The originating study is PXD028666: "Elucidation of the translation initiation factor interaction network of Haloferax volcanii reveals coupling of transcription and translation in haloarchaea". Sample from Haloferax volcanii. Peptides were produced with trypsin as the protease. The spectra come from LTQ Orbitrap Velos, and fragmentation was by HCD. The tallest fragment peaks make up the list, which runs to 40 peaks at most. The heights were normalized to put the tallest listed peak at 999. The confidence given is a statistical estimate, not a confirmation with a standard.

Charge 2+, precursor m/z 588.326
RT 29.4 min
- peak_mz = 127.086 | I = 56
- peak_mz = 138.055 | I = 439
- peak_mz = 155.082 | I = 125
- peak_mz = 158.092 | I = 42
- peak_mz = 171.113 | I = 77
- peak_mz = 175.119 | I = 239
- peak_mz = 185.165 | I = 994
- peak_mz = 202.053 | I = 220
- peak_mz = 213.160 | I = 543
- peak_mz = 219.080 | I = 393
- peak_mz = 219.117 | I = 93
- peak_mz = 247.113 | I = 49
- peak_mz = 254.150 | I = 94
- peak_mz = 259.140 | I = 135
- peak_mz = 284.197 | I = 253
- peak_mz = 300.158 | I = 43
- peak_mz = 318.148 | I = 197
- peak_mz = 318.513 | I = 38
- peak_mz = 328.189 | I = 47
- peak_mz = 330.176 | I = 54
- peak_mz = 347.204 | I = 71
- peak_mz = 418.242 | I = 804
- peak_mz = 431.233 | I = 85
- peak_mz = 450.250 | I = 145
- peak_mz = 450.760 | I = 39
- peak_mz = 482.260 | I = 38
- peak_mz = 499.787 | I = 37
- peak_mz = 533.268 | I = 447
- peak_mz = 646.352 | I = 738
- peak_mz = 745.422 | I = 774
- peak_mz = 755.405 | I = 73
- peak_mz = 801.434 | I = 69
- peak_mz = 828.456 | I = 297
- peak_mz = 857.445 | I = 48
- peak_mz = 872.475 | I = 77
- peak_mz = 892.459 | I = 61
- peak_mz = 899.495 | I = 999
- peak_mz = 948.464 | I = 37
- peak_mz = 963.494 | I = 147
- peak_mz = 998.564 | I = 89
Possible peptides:
  LVAM[+15.9949]VLDAATR (prob. 99%)
Mods: oxidation on M4
Elemental formula: C50H90N14O16S
Intensity explained: 83%
Cleavages seen: 8 of 10
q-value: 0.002
Observed mass: 1174.637 Da
Fragment ions:
y9-CH4SO: 899.495
a2: 185.165
y4: 418.242
y7: 745.422
y6: 646.352
b2: 213.160
y5: 533.268
int. AM[+15.9949]: 219.080
y8-CH4SO: 828.456
b3: 284.197
y1: 175.119
int. VAM[+15.9949]: 318.148
y9: 963.494
y2-NH3: 259.140
int. M[+15.9949]V-CO: 219.117
y10-CH4SO: 998.564
b4: 431.233
int. VA: 171.113
y3: 347.204
y8: 892.459
y3-NH3: 330.176
int. M[+15.9949]V: 247.113
int. VLD: 328.189
int. LDA: 300.158
y1-NH3: 158.092